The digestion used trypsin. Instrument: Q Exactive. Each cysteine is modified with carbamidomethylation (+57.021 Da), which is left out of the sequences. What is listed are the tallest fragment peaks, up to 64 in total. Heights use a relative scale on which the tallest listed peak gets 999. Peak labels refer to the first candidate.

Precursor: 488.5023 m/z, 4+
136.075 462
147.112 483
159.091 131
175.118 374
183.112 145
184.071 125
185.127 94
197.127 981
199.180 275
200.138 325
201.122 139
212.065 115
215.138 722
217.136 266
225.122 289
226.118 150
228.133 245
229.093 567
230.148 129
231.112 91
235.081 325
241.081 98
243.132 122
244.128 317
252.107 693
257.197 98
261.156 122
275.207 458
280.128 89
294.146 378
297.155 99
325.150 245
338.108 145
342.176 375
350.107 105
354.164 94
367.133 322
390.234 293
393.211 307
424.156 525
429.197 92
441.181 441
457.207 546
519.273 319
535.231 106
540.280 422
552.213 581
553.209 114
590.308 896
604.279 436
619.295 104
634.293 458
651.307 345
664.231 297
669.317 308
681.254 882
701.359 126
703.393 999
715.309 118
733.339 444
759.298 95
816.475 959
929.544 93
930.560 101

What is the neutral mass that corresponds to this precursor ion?
By the relation M = (m/z − 1.00728) × 4, M is 1949.980 Da.

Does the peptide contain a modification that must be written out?
No reportable modification.

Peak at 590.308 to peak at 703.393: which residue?
The gap is 113.085, which matches leucine or isoleucine (L/I), residue mass 113.084.

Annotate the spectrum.
147.112  y1
275.207  y2
390.234  y3
519.273  y4
590.308  y5
703.393  y6
816.475  y7
252.107  b2
367.133  b3
184.071  b3++
424.156  b4
552.213  b5
681.254  b6
257.197  y2-H2O
235.081  b2-NH3
350.107  b3-NH3
664.231  b6-NH3
185.127  int. IA
200.138  int. LN-CO
215.138  int. EL-CO
225.122  int. EL-H2O
228.133  int. LN
229.093  int. NN
243.132  int. EL
244.128  int. DK
342.176  int. LNN
429.197  int. IAED

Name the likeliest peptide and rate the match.
1. NHDGQELNNILIAEDKK, probability 99%

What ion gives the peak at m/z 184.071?
The signal at m/z 184.071 is annotated b3++: the first 3 residues (NHD), charge 2+.

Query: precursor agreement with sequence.
The calculated m/z comes out at 488.5024, for an error of -0.3 ppm.